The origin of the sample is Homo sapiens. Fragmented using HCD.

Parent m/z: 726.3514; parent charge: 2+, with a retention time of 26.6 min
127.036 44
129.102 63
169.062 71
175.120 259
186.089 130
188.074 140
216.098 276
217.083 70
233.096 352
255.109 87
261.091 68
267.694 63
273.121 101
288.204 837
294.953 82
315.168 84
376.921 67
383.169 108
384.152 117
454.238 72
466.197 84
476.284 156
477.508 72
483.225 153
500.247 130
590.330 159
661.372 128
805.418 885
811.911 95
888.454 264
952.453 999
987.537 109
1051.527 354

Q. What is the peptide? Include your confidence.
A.
* ANSQVM[+15.9949]GSANSTLR (prob. 99%)

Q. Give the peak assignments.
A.
- 175.120: y_1
- 288.204: y_2
- 476.284: y_4
- 590.330: y_5
- 661.372: y_6
- 805.418: y_8
- 952.453: y_9
- 1051.527: y_10
- 186.089: b_2
- 273.121: b_3
- 500.247: b_5
- 888.454: y_9-CH4SO
- 169.062: b_2-NH3
- 255.109: b_3-H2O
- 383.169: b_4-H2O
- 384.152: b_4-NH3
- 483.225: b_5-NH3
- 216.098: int. SQ
- 315.168: int. SQV